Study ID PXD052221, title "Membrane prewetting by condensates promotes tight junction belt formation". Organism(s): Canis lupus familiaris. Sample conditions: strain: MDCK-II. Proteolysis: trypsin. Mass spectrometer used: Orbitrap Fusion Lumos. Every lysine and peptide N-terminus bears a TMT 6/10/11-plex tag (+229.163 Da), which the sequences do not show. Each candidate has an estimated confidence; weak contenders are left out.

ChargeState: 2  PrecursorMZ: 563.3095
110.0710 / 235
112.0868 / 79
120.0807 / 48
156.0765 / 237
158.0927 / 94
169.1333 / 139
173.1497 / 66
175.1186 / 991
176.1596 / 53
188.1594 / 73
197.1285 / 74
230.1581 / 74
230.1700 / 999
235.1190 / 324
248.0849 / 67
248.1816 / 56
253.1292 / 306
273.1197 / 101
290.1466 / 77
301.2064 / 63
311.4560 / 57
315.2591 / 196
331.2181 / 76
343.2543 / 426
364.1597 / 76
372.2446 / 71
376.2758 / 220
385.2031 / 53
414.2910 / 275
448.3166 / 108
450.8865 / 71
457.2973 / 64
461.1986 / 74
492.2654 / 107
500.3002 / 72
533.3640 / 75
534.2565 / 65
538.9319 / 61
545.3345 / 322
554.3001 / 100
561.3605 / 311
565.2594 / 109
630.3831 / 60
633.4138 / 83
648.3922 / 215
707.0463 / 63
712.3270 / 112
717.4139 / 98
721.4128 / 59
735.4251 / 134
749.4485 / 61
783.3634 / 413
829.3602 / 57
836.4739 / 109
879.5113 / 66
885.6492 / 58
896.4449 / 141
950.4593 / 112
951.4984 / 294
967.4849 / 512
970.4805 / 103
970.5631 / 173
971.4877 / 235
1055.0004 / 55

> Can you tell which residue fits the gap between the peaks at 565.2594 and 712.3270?
A gap of 147.0676 fits phenylalanine (F), residue mass 147.0684.

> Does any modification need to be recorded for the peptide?
No modifications to list.

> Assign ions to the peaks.
112.09 is imm. R-NH3, 120.08 is imm. F, 158.09 is y1-NH3, 175.12 is y1, 230.17 is intact tag, 273.12 is y2-NH3, 290.15 is y2, 315.26 is a1, 343.25 is b1, 414.29 is b2, 461.20 is y4-NH3, 533.36 is a3, 554.30 is prec-H2O^2+, 561.36 is b3, 565.26 is y5, 630.38 is b4-H2O, 648.39 is b4, 712.33 is y6, 717.41 is b5-H2O, 735.43 is b5, 783.36 is y7, 836.47 is b6, 951.50 is b7

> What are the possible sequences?
* LAFSSTDR (prob. 0.99)

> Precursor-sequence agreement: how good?
The computed m/z is 563.3087; the error is therefore +1.4 ppm.

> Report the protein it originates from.
Mitochondrial-processing peptidase subunit alpha (PMPCA, A0A8C0M3B0), residues 116 to 123.

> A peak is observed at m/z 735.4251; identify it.
Peak m/z 735.4251 -> b5: the first 5 residues (LAFSS), charge 1+.